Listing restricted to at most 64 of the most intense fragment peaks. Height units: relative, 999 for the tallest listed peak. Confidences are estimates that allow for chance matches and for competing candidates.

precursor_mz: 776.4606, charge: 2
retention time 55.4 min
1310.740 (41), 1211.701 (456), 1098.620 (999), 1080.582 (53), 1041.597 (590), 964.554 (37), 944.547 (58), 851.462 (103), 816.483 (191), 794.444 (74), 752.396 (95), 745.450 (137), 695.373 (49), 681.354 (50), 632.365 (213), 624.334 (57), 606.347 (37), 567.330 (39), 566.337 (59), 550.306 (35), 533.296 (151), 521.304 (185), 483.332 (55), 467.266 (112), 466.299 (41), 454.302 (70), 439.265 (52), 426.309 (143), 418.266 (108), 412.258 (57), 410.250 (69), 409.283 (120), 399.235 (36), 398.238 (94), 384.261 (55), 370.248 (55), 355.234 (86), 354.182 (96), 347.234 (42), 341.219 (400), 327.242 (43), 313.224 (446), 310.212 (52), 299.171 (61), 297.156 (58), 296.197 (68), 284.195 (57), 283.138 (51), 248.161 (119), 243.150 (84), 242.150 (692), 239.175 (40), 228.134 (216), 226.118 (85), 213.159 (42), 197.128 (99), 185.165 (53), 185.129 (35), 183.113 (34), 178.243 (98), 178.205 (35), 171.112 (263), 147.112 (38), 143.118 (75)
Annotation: y1 +K (147.112); y2 +T (248.161); y3 +V (347.234); y4 +A (418.266); y5 +D (533.296); y6 +V (632.365); y7 +I (745.450); y8 +A (816.483); y9 +Q (944.547); y10 +P (1041.597); y10++ (521.304); y11 +G (1098.620); y12 +L (1211.701); y12++ (606.347); b2 +LG (171.112); b3 +A (242.150); b4 +V (341.219); b5 +L (454.302); a2 (143.118); a4 (313.224); a5 (426.309); internal-AI (185.129); internal-VL-CO (185.165); internal-VL (213.159); internal-PQ (226.118); internal-GAV (228.134); internal-GPQ (283.138); internal-AVL (284.195); internal-PQA (297.156); internal-QAIV (412.258); internal-PQAIVD (624.334)
Proposed peptide: LGAVLGPQAIVDAVTK, probability 99%
Modifications: none | Elemental formula: C70H122N18O21 | Error: +2.2 ppm | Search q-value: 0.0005 | Source protein: Uncharacterized protein (I4F81_008494, A0ACC3C7D0) | Order not fixed by the main ion series: L1-G2

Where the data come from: Taxonomy: Pyropia haitanensis. Sample details: material: thalli; treatment: desiccation to 5% relative water content. The proteins underwent trypsin digestion. Note that the data were acquired on Orbitrap Fusion Lumos with HCD fragmentation.